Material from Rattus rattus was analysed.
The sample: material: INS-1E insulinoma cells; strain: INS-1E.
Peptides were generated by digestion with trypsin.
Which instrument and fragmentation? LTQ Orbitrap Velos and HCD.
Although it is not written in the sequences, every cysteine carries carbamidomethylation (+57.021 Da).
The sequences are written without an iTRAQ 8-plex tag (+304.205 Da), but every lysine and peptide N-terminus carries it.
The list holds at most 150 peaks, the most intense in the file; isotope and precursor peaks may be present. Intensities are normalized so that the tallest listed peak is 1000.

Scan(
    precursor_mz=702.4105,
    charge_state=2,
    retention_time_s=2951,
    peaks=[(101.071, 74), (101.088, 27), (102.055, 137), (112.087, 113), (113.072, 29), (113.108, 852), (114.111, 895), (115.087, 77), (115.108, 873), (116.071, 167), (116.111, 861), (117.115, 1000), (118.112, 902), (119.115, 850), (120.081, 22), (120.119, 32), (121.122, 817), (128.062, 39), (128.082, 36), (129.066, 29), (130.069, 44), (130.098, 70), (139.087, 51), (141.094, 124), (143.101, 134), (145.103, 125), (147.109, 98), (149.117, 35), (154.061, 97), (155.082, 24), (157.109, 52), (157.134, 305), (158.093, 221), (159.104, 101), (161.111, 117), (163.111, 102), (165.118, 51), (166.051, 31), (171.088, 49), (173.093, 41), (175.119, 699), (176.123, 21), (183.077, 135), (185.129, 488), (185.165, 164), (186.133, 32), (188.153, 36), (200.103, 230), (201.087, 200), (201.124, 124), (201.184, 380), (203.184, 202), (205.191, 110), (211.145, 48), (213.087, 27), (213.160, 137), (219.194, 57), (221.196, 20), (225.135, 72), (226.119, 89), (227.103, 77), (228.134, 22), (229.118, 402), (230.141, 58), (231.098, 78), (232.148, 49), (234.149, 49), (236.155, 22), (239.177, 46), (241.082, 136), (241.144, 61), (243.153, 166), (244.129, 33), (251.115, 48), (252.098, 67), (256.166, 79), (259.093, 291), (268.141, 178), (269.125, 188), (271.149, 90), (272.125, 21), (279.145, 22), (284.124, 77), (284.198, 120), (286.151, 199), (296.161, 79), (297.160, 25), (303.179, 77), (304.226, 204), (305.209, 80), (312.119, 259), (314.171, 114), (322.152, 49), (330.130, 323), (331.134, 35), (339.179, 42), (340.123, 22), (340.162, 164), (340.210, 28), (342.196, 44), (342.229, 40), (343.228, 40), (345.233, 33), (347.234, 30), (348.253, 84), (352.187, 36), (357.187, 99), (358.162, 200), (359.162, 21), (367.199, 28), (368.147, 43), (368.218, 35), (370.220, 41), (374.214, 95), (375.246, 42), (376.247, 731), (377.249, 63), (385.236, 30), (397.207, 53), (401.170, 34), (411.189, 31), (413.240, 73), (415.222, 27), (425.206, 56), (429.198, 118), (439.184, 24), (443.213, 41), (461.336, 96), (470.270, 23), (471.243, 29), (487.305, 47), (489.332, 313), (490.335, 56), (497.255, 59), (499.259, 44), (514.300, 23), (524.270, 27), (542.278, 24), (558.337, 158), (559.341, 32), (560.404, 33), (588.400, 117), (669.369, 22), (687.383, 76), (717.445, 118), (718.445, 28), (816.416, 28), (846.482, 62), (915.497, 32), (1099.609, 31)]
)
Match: ALVEEALAQR
How sure: 99%
Alternative assignments: none close
Modified residues: only the fixed ones | Monoisotopic mass: 1402.8087 Da | Precursor error: -1.6 ppm | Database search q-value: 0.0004 | Precursor neutral mass: 1402.806 Da | Order taken from the database: none
Fragment annotation: 175.12 -> y1, 303.18 -> y2, 374.21 -> y3, 487.31 -> y4, 558.34 -> y5, 687.38 -> y6, 816.42 -> y7, 915.50 -> y8, 376.25 -> b1, 489.33 -> b2, 588.40 -> b3, 717.45 -> b4, 846.48 -> b5, 157.11 -> y1-H2O, 158.09 -> y1-NH3, 286.15 -> y2-NH3, 357.19 -> y3-NH3, 470.27 -> y4-NH3, 669.37 -> y6-H2O, 348.25 -> a1, 461.34 -> a2, 560.40 -> a3, 256.17 -> int ALA, 296.16 -> int EAL-H2O, 312.12 -> int EEA-H2O, 314.17 -> int EAL, 330.13 -> int EEA, 358.16 -> int VEE, 429.20 -> int VEEA, 443.21 -> int EEAL, 471.24 -> int LVEE, 101.07 -> immonium Q, 102.06 -> immonium E, 112.09 -> immonium R-NH3, 305.21 -> intact tag, 113.11 -> reporter ion, 114.11 -> reporter ion, 115.11 -> reporter ion, 116.11 -> reporter ion, 117.12 -> reporter ion, 118.11 -> reporter ion, 119.12 -> reporter ion, 120.12 -> reporter ion, 121.12 -> reporter ion, 176.12 -> y1+i, 297.16 -> int EAL-H2O+i, 331.13 -> int EEA+i, 359.16 -> int VEE+i, 377.25 -> b1+i, 490.34 -> b2+i, 559.34 -> y5+i, 718.45 -> b4+i